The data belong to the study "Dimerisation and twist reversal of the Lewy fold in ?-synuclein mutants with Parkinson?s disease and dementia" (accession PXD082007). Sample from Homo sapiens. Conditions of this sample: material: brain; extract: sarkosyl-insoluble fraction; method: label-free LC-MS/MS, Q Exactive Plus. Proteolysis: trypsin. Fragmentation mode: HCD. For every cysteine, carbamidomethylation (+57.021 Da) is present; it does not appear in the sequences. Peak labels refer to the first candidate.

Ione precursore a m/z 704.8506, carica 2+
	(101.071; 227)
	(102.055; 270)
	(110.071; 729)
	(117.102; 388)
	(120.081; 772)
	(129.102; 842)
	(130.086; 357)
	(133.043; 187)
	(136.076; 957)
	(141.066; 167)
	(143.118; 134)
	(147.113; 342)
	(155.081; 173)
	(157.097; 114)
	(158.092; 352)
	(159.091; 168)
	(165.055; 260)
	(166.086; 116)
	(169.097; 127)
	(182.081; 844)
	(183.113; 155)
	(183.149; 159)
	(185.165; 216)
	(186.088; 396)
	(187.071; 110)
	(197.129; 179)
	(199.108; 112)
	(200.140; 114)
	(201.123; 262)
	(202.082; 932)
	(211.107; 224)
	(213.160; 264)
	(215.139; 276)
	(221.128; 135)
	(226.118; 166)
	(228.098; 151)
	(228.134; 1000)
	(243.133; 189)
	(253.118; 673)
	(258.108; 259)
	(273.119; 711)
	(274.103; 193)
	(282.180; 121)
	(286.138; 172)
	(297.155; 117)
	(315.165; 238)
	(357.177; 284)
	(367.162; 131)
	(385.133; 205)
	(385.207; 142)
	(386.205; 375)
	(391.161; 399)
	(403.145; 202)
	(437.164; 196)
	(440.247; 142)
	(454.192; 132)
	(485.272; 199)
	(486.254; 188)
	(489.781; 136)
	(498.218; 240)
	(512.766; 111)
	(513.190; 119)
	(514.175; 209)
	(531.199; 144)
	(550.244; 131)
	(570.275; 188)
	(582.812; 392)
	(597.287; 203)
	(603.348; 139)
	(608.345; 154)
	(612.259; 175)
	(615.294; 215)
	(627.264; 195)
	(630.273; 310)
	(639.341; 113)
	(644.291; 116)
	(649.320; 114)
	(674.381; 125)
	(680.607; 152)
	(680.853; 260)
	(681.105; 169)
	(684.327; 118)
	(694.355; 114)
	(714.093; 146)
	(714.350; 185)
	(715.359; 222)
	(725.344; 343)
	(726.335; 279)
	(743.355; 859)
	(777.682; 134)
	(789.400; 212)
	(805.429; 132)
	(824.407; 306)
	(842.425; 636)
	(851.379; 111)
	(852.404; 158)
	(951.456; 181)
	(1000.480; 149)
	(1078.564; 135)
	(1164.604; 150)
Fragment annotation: 101.071 (imm Q) | 102.055 (imm E) | 136.076 (imm Y) | 182.081 (y1) | 200.140 (a2) | 211.107 (b2-17) | 228.134 (b2) | 253.118 (y2) | 273.119 (internal-SNA) | 274.103 (internal-TGD) | 286.138 (internal-GDI) | 297.155 (internal-ISN-18) | 315.165 (internal-ISN) | 357.177 (b3) | 367.162 (y3) | 385.207 (internal-GDIV) | 386.205 (internal-ISNA) | 403.145 (internal-ETGD) | 437.164 (y4-17) | 454.192 (y4) | 498.218 (b5-17) | 612.259 (b6-18) | 630.273 (b6) | 649.320 (y6-17) | 715.359 (a7) | 725.344 (b7-18) | 726.335 (b7-17) | 743.355 (b7) | 824.407 (b8-18) | 842.425 (b8)
Best candidate: VQETGDIVISNAY
ID confidence: confident, 99%
Mods: none
Theoretical neutral mass: 1407.6882 Da
Precursor error: -1.1 ppm
Share of listed intensity explained: 41%
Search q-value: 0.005
Protein: Peroxisomal multifunctional enzyme type 2 (HSD17B4, P51659)
Location: 590-602
Organism: Homo sapiens
Neutral mass: 1407.687 Da